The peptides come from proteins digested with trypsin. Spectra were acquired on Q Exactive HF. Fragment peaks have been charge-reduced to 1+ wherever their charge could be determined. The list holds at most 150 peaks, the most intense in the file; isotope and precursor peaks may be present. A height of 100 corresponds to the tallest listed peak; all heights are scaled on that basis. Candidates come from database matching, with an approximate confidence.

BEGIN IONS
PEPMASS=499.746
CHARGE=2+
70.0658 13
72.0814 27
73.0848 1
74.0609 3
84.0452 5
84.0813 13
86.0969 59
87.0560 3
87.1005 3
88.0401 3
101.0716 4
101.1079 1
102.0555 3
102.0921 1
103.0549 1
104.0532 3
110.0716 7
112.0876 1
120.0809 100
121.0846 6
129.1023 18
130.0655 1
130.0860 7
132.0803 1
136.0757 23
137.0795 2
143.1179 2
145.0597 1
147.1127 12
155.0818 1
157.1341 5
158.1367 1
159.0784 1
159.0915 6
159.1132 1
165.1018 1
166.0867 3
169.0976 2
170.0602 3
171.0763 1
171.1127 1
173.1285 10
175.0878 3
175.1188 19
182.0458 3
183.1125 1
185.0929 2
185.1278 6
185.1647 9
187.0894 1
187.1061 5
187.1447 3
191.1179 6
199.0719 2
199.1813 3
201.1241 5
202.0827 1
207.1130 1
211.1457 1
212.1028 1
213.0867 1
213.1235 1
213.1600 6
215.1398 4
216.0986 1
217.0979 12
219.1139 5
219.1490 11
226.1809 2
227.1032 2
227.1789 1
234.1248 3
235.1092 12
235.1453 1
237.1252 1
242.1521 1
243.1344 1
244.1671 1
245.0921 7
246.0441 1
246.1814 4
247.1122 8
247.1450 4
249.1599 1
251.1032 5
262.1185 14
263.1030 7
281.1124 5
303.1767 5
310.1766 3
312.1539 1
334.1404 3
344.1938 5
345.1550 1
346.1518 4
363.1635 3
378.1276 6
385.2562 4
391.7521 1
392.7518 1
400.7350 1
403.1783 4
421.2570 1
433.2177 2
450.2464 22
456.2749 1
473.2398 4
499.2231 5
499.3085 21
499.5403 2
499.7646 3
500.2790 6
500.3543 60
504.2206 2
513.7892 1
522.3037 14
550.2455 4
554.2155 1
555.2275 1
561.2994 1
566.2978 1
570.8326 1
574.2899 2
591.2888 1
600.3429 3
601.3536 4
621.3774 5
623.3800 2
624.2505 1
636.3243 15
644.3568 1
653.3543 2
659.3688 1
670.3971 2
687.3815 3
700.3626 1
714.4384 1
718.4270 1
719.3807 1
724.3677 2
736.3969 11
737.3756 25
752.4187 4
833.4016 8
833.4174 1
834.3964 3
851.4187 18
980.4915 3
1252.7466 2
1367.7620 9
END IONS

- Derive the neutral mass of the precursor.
  997.477 Da, where the mass equals 2 times (m/z − 1.00728).

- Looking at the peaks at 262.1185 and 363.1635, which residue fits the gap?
  The residue mass of threonine (T) is 101.0477, which matches the gap of 101.0450.

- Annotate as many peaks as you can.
  immonium T: 74.0609
immonium Q-NH3: 84.0452
immonium N: 87.0560
immonium Q: 101.0716
immonium R-NH3: 112.0876
immonium F: 120.0809
immonium F iso1: 121.0846
immonium W: 159.0915
y1: 175.1188
a2: 234.1248
b2-NH3: 245.0921
b2: 262.1185
y2: 303.1767
b3-H2O: 345.1550
b3: 363.1635
y3-NH3: 433.2177
y3: 450.2464
y4: 636.3243
y5: 737.3756
y6-H2O: 833.4016
y6: 851.4187

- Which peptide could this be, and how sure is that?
  FNTWFQR (0.99)